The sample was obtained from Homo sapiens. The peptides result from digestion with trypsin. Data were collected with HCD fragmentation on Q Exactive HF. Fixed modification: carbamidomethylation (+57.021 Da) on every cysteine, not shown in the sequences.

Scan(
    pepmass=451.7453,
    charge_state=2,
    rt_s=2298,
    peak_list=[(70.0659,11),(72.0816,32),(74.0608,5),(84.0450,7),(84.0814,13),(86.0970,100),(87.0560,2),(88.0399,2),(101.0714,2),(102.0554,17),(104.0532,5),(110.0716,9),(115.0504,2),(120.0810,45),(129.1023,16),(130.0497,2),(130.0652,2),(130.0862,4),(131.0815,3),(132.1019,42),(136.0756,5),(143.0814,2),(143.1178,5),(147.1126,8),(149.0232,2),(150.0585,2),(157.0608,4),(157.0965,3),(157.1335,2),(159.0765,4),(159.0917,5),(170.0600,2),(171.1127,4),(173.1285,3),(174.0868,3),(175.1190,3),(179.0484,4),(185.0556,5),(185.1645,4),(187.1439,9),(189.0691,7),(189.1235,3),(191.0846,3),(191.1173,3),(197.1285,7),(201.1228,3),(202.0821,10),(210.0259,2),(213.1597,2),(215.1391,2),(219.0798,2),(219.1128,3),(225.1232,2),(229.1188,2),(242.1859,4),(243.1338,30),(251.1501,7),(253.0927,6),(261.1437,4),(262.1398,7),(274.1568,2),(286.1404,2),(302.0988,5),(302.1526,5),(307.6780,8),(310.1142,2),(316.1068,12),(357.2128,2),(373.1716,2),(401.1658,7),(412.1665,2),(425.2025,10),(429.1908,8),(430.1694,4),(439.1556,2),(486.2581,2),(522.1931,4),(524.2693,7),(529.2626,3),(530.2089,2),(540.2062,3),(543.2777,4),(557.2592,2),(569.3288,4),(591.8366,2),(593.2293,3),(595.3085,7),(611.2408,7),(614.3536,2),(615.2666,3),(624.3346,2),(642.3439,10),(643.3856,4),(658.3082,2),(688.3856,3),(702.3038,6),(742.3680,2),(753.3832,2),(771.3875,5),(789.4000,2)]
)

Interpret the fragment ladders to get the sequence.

The precursor has m/z 451.7453 and charge 2+, which gives a neutral mass of 901.476 Da.

For the y series, read from the C-terminus and start from water plus a proton (19.018):
y1 132.1019: +113.0841 = L/I
y2 261.1437: +129.0418 = E
y ion 789.4000: +528.2563 = an unread stretch
From the end of the y ladder to the whole peptide (MH+): 113.08 = L/I

Start at 1.007 (a proton) and follow the b series from the N-terminus:
b2 242.1859: +241.1786 = possibly K + L/I
b3 357.2128: +115.0269 = D
b4 486.2581: +129.0453 = E
b5 543.2777: +57.0196 = G
b6 642.3439: +99.0662 = V
b7 771.3875: +129.0436 = E
Subtract the last b ion from the whole peptide (MH+, less water): 113.09 = L/I

Given the precursor mass, the b ion at 242.1859 and the y ion at 789.4000 break bonds that are 128.10 apart: K

Peptide matched to the spectrum: LKDEGVEL, computed mass 901.476 Da. Note that the steps do not separate L from I.

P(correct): 99%
Matched peaks:
- 132.1019: y1
- 261.1437: y2
- 789.4000: y7
- 242.1859: b2
- 357.2128: b3
- 486.2581: b4
- 543.2777: b5
- 642.3439: b6
- 771.3875: b7
- 243.1338: y2-H2O
- 624.3346: b6-H2O
- 753.3832: b7-H2O
- 614.3536: a6
- 286.1404: EGV internal
- 302.0988: DEG internal
- 373.1716: KDE internal
- 401.1658: DEGV internal
- 72.0816: imm(V)
- 84.0450: imm(E-H2O)
- 84.0814: imm(K-NH3)
- 86.0970: imm(L/I)
- 88.0399: imm(D)
- 102.0554: imm(E)